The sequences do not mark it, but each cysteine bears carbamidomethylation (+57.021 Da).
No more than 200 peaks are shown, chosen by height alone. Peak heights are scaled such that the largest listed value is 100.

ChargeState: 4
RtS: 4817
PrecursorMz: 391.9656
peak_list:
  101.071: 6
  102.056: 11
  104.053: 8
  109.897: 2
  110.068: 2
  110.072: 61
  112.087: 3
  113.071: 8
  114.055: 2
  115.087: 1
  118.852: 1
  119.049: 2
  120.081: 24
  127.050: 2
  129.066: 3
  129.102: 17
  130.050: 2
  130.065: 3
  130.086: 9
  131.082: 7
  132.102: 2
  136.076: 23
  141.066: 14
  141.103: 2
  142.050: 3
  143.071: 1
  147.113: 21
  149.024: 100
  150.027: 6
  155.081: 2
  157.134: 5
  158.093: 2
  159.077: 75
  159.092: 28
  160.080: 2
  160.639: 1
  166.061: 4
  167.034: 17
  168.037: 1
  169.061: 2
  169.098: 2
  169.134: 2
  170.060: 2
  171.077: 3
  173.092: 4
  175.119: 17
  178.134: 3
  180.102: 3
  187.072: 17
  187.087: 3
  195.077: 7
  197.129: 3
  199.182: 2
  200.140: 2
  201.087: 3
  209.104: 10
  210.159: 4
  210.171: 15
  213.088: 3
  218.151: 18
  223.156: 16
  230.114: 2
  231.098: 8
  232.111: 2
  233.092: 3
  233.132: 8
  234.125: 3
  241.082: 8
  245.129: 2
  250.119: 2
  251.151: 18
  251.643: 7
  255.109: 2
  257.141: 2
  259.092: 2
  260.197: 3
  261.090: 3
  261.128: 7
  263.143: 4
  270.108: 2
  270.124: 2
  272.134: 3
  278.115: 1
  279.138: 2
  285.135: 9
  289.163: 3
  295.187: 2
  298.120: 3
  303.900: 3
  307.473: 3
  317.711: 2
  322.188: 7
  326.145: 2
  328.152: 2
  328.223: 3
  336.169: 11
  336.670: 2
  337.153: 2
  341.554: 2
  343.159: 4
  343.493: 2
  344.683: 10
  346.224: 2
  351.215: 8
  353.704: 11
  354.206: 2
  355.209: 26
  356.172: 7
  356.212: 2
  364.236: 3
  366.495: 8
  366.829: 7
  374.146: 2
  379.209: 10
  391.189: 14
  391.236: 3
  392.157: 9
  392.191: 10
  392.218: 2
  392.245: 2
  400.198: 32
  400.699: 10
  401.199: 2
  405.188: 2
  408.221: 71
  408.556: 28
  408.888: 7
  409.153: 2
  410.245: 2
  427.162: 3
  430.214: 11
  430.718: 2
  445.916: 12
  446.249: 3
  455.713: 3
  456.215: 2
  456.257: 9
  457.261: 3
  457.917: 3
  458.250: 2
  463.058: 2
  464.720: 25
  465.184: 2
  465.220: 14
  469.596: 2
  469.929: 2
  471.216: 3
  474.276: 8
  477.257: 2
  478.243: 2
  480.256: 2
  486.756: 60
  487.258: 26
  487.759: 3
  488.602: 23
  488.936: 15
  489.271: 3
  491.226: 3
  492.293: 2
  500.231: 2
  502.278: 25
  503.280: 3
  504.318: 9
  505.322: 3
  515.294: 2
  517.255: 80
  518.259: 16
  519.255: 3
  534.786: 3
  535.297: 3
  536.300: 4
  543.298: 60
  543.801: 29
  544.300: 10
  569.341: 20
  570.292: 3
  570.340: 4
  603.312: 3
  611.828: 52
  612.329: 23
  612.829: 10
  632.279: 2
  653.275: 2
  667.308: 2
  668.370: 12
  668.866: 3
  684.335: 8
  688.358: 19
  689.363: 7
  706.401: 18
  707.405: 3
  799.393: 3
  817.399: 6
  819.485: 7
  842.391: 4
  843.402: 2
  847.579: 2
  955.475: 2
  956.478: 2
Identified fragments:
101.071,int GA-CO
104.053,immonium M
110.072,immonium H
112.087,immonium R-NH3
129.066,int GA
131.082,a2
141.066,b2-H2O
158.093,y1-NH3
159.077,b2
160.080,b2 M+1
175.119,y1
213.088,int DP
223.156,int LH-CO
230.114,b3
251.151,int LH
272.134,y2-NH3
289.163,y2
322.188,int ALH
364.236,int LHI
379.209,int GALH
408.221,y10 3+
408.556,y10 3+ M+1
408.888,y10 3+ M+2
430.214,y7 2+
430.718,y7 2+ M+1
445.916,y11 3+
446.249,y11 3+ M+1
456.257,int LARD
457.261,int LARD M+1
469.596,y12 3+
469.929,y12 3+ M+1
478.243,y8-NH3 2+
480.256,b5
486.756,y8 2+
487.258,y8 2+ M+1
487.759,y8 2+ M+2
488.602,y13 3+
488.936,y13 3+ M+1
489.271,y13 3+ M+2
500.231,y4-NH3
517.255,y4
518.259,y4 M+1
534.786,y9-NH3 2+
543.298,y9 2+
543.801,y9 2+ M+1
544.300,y9 2+ M+2
603.312,y10-NH3 2+
611.828,y10 2+
612.329,y10 2+ M+1
612.829,y10 2+ M+2
632.279,y5
668.370,y11 2+
668.866,y11 2+ M+1
842.391,y7-NH3
955.475,y8-NH3
956.478,y8-NH3 M+1
Candidates:
1) TGALHILARDPMNR - high, 99%
Share of listed intensity explained: 48%; Backbone bonds with an ion: 11 of 13; Species: Homo sapiens; Precursor neutral mass: 1563.833 Da

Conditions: The sample was sourced from Homo sapiens. Experimental condition: material: stimulated saliva; extract: LysC and trypsin digest; method: nano-LC C18 reversed phase, Q Exactive HF, top12 DDA HCD. Spectra were acquired by HCD fragmentation.